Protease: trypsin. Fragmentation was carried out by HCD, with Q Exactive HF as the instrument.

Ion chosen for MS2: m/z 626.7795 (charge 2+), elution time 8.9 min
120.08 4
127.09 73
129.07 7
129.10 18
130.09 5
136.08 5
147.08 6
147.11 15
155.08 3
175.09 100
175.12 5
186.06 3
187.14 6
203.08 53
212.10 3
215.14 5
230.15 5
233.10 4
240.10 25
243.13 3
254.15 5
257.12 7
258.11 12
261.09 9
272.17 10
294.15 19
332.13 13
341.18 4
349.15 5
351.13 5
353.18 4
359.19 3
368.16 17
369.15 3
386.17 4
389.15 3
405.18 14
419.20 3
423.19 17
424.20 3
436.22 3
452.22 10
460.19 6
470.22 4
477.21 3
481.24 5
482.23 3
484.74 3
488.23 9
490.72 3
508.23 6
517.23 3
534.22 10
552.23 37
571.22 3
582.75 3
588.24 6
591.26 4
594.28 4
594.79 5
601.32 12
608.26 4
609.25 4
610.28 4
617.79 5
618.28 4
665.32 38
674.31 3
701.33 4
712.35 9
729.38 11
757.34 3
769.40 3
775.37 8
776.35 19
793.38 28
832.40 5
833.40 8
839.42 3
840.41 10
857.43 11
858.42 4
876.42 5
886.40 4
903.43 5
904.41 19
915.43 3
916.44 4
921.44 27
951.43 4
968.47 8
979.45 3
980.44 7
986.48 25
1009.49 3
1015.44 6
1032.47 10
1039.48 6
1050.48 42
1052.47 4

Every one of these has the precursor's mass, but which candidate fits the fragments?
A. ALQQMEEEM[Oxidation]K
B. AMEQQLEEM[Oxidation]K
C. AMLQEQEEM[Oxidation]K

Answer: B, AMEQQLEEM[Oxidation]K.

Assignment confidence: very high, 99%
Labelled peaks: 129.10 is y1-18, 130.09 is y1-17, 147.11 is y1, 175.09 is a2, 203.08 is b2, 215.14 is int(LE-28), 230.15 is y2-64, 233.10 is int(ME-28), 240.10 is int(EQ-18), 243.13 is int(LE), 257.12 is int(QQ), 258.11 is int(EQ), 261.09 is int(ME), 294.15 is y2, 332.13 is b3, 359.19 is y3-64, 368.16 is int(EQQ-18), 386.17 is int(EQQ), 389.15 is int(MEQ), 405.18 is y3-18, 423.19 is y3, 452.22 is y7-18^2, 460.19 is b4, 488.23 is y4-64, 517.23 is y8-17^2, 534.22 is y4-18, 552.23 is y4, 571.22 is b5-17, 582.75 is y9-17^2, 588.24 is b5, 591.26 is y9^2, 601.32 is y5-64, 665.32 is y5, 701.33 is b6, 729.38 is y6-64, 775.37 is y6-18, 776.35 is y6-17, 793.38 is y6, 857.43 is y7-64, 903.43 is y7-18, 904.41 is y7-17, 921.44 is y7, 986.48 is y8-64, 1032.47 is y8-18, 1050.48 is y8